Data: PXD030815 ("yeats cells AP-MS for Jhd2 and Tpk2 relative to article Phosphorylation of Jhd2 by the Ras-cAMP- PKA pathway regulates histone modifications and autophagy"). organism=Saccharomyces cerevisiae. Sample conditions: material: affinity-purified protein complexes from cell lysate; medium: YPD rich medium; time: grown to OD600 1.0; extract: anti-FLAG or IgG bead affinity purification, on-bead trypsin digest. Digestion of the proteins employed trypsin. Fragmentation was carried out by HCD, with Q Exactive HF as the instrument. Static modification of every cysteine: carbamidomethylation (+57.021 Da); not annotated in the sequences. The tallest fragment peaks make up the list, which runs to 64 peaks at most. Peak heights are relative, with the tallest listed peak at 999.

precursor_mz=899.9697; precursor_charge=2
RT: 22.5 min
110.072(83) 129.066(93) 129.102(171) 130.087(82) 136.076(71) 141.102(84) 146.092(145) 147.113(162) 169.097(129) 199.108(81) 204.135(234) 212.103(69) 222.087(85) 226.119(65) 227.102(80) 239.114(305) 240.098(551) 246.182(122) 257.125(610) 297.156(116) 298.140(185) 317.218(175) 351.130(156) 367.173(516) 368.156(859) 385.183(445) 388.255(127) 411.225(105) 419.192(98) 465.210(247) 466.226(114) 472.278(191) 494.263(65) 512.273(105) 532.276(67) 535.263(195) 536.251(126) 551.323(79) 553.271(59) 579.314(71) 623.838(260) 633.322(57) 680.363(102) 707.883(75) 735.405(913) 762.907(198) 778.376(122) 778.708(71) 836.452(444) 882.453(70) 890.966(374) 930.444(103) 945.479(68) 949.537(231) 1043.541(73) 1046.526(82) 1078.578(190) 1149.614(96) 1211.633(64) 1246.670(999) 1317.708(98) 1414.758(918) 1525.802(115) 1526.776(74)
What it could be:
  QQQPAPAEITPSYALGK (confidence 99%)
Mods: none
Formula: C80H127N21O26
Precursor mass error: -0.7 ppm
Bond coverage: 14 of 16
Protein match: Heat shock protein 104 (HSP104, P31539)
Position in protein: 78-94
Taxon: Saccharomyces cerevisiae
Neutral mass: 1797.925 Da
Specificity: one end was not made by the enzyme
Annotation:
y1-H2O	129.102
y1-NH3	130.087
imm Y	136.076
internal PA-CO	141.102
y1	147.113
internal PA	169.097
internal TP	199.108
y2	204.135
internal QP	226.119
b2-H2O	239.114
b2-NH3	240.098
b2	257.125
internal QPA	297.156
internal PAE	298.140
y3	317.218
b3-H2O	367.173
b3-NH3	368.156
b3	385.183
y4	388.255
internal PAEI	411.225
internal PSYA	419.192
b4-NH3	465.210
internal PAPAE	466.226
internal PAEIT	512.273
internal PSYAL	532.276
b5-H2O	535.263
b5-NH3	536.251
y5	551.323
b5	553.271
internal PAPAEI	579.314
y12²⁺	623.838
y14²⁺	707.883
y7	735.405
y15-H2O²⁺	762.907
y8	836.452
parent-H2O²⁺	890.966
b9-H2O	945.479
y9	949.537
b10-H2O	1046.526
y10	1078.578
y11	1149.614
y12	1246.670
y13	1317.708
y14	1414.758
y15-NH3	1525.802